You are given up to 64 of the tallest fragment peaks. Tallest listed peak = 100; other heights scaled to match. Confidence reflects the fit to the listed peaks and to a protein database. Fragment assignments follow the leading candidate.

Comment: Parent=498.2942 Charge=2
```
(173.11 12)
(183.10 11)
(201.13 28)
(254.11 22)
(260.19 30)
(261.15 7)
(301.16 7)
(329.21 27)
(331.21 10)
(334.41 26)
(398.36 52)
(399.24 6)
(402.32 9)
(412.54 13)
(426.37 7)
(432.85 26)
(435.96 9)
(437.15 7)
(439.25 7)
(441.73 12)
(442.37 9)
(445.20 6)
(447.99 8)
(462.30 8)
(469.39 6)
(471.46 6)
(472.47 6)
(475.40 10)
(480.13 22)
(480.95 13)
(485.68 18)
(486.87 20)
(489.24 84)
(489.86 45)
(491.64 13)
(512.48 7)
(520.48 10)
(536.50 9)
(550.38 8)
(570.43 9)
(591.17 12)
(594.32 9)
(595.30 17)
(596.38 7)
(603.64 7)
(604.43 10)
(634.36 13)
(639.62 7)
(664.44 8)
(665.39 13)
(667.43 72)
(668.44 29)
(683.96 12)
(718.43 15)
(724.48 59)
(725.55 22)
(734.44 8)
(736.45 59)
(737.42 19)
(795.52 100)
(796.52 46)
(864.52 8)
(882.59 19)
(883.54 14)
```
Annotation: 795.52 y9 | 489.24 parent-H2O^2 | 667.43 y7 | 736.45 b9 | 724.48 y8 | 398.36 y9^2 | 796.52 y9 13C | 260.19 y2 | 668.44 y7 13C | 201.13 b2 | 329.21 b4 | 334.41 y7^2 | 725.55 y8 13C | 254.11 b3-H2O | 737.42 b9 13C | 882.59 y10 | 718.43 b9-H2O | 665.39 b8 | 173.11 a2 | 183.10 b2-H2O | 331.21 y3 | 402.32 y4 | 594.32 b7 | 570.43 y6 | 864.52 b10 | 301.16 a4 | 426.37 b5
Peptide candidates:
* LSAGPPAAAKL (prob. 99%)
Molecular formula: C45H78N12O13
Monoisotopic mass: 994.5811 Da
Precursor error: -7.3 ppm
Share of listed intensity explained: 65%
Backbone bonds with an ion: 9 of 10
Taxon: Chlamydomonas reinhardtii
Observed mass: 994.574 Da
Order not shown by the fragments: P6-A7

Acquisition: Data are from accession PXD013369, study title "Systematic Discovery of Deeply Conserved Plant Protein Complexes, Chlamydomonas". The sample material stems from Chlamydomonas reinhardtii. Conditions of this sample: run type: fraction series; strain: UTEX 2337 (cell wall-less); material: whole cells; extract: nuclear extract (CelLytic PN kit); method: size exclusion fractionation (BioSep-SEC-s4000), Orbitrap Fusion; fraction: 34. Digested with trypsin. Fragment tolerance: 0.5 m/z.